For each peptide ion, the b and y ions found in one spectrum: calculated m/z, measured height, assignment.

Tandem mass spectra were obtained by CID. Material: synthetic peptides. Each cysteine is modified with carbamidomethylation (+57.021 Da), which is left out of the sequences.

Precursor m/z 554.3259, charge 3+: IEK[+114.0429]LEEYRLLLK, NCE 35
-----
187.144 , 1 <y3^2>
243.134 , 14 <b2>
243.686 , 4 <y4^2>
260.197 , 5 <y2>
321.737 , 2 <y5^2>
373.281 , 1 <y3>
403.268 , 40 <y6^2>
467.790 , 14 <y7^2>
485.272 , 13 <b3>
486.365 , 6 <y4>
510.256 , 17 <b7^2>
532.311 , 24 <y8^2>
588.306 , 3 <b8^2>
588.853 , 50 <y9^2>
598.356 , 4 <b4>
642.466 , 6 <y5>
644.848 , 7 <b9^2>
701.390 , 16 <b10^2>
709.922 , 100 <y10^2>
727.398 , 4 <b5>
757.932 , 16 <b11^2>
774.443 , 68 <y11^2>
856.441 , 7 <b6>
934.572 , 2 <y7>
-----

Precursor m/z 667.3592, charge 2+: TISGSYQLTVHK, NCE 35
-----
215.139 , 4 <b2>
284.172 , 5 <y2>
302.171 , 2 <b3>
359.193 , 1 <b4>
383.240 , 4 <y3>
484.288 , 11 <y4>
488.267 , 2 <y8^2>
516.777 , 4 <y9^2>
560.293 , 100 <y10^2>
594.306 , 2 <b11^2>
597.372 , 7 <y5>
616.835 , 5 <y11^2>
725.430 , 6 <y6>
737.346 , 2 <b7>
850.430 , 2 <b8>
888.494 , 8 <y7>
975.526 , 5 <y8>
1032.547 , 10 <y9>
1050.547 , 1 <b10>
1119.579 , 38 <y10>
1187.605 , 5 <b11>
-----

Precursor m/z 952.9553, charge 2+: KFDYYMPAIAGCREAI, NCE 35
-----
391.198 , 5 <b3>
488.283 , 1 <y4>
529.277 , 1 <y10^2>
554.261 , 3 <b4>
648.313 , 2 <y5>
705.335 , 15 <y6>
717.324 , 8 <b5>
776.372 , 27 <y7>
787.368 , 3 <b13^2>
848.365 , 33 <b6>
851.889 , 8 <b14^2>
887.408 , 16 <b15^2>
888.908 , 6 <y15^2>
889.456 , 10 <y8>
945.417 , 1 <b7>
960.493 , 3 <y9>
1016.455 , 4 <b8>
1057.546 , 100 <y10>
1129.539 , 12 <b9>
1188.586 , 31 <y11>
1200.576 , 7 <b10>
1351.650 , 15 <y12>
1514.713 , 12 <y13>
1629.740 , 6 <y14>
1776.808 , 3 <y15>
-----

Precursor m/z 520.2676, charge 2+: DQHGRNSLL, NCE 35
-----
244.093 , 5 <b2>
245.186 , 3 <y2>
332.218 , 2 <y3>
354.662 , 2 <b6^2>
381.152 , 14 <b3>
398.725 , 100 <y7^2>
438.173 , 4 <b4>
446.261 , 55 <y4>
454.720 , 86 <b8^2>
462.754 , 22 <y8^2>
594.274 , 2 <b5>
602.362 , 2 <y5>
659.383 , 31 <y6>
708.317 , 3 <b6>
795.349 , 4 <b7>
796.442 , 20 <y7>
908.433 , 4 <b8>
-----

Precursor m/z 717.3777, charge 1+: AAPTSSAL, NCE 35
-----
341.182 , 2 <b4>
377.203 , 1 <y4>
428.214 , 3 <b5>
515.246 , 13 <b6>
575.304 , 100 <y6>
586.283 , 54 <b7>
-----

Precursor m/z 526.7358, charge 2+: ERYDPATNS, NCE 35
-----
220.093 , 39 <y2>
286.151 , 9 <b2>
321.140 , 30 <y3>
366.669 , 2 <b6^2>
392.178 , 4 <y4>
417.193 , 19 <b7^2>
449.214 , 10 <b3>
462.215 , 2 <y8^2>
474.215 , 100 <b8^2>
489.230 , 52 <y5>
564.241 , 54 <b4>
604.257 , 2 <y6>
661.294 , 4 <b5>
732.331 , 59 <b6>
767.321 , 8 <y7>
833.379 , 96 <b7>
947.422 , 4 <b8>
-----

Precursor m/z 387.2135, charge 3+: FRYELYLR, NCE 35
-----
175.119 , 8 <y1>
226.137 , 26 <y3^2>
282.679 , 14 <y4^2>
288.203 , 51 <y2>
298.645 , 25 <b4^2>
304.177 , 6 <b2>
347.200 , 2 <y5^2>
355.187 , 45 <b5^2>
428.732 , 8 <y6^2>
436.719 , 13 <b6^2>
451.266 , 100 <y3>
467.240 , 3 <b3>
493.261 , 2 <b7^2>
506.782 , 2 <y7^2>
564.350 , 15 <y4>
596.283 , 29 <b4>
709.367 , 17 <b5>
-----

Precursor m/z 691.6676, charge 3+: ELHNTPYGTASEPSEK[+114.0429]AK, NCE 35
-----
380.193 , 2 <b3>
387.211 , 40 <y6^2>
428.203 , 1 <b7^2>
451.733 , 2 <y7^2>
460.288 , 4 <y3>
494.236 , 1 <b4>
495.249 , 6 <y8^2>
507.238 , 5 <b9^2>
530.767 , 5 <y9^2>
542.757 , 6 <b10^2>
581.291 , 2 <y10^2>
586.273 , 6 <b11^2>
589.330 , 4 <y4>
595.283 , 4 <b5>
609.802 , 2 <y11^2>
650.794 , 9 <b12^2>
676.362 , 5 <y5>
739.860 , 7 <y13^2>
773.415 , 100 <y6>
790.384 , 3 <y14^2>
847.405 , 6 <y15^2>
855.400 , 3 <b7>
902.458 , 9 <y7>
912.421 , 2 <b8>
915.934 , 2 <y16^2>
928.427 , 1 <b16^2>
963.945 , 2 <b17^2>
989.490 , 19 <y8>
1013.469 , 3 <b9>
1060.527 , 3 <y9>
1084.506 , 5 <b10>
1171.538 , 1 <b11>
1300.580 , 6 <b12>
-----

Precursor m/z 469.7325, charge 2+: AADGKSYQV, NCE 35
-----
143.081 , 14 <b2>
246.145 , 6 <y2>
258.108 , 10 <b3>
315.130 , 2 <b4>
347.164 , 1 <b7^2>
398.695 , 8 <y7^2>
409.208 , 2 <y3>
411.193 , 100 <b8^2>
434.214 , 8 <y8^2>
443.225 , 12 <b5>
496.240 , 4 <y4>
530.257 , 3 <b6>
624.335 , 3 <y5>
681.357 , 17 <y6>
693.320 , 17 <b7>
796.384 , 75 <y7>
821.379 , 55 <b8>
867.421 , 2 <y8>
-----

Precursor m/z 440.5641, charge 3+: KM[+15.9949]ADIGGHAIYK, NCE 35
-----
147.113 , 3 <y1>
310.176 , 6 <y2>
316.657 , 9 <b6^2>
345.168 , 7 <b7^2>
373.203 , 13 <y7^2>
413.697 , 39 <b8^2>
423.260 , 7 <y3>
429.745 , 100 <y8^2>
449.216 , 13 <b9^2>
462.202 , 38 <b4>
487.259 , 2 <y9^2>
494.297 , 15 <y4>
505.758 , 19 <b10^2>
522.777 , 7 <y10^2>
575.286 , 3 <b5>
587.290 , 25 <b11^2>
596.295 , 37 <y11^2>
631.356 , 3 <y5>
632.307 , 2 <b6>
688.378 , 4 <y6>
689.329 , 5 <b7>
745.399 , 7 <y7>
858.483 , 1 <y8>
-----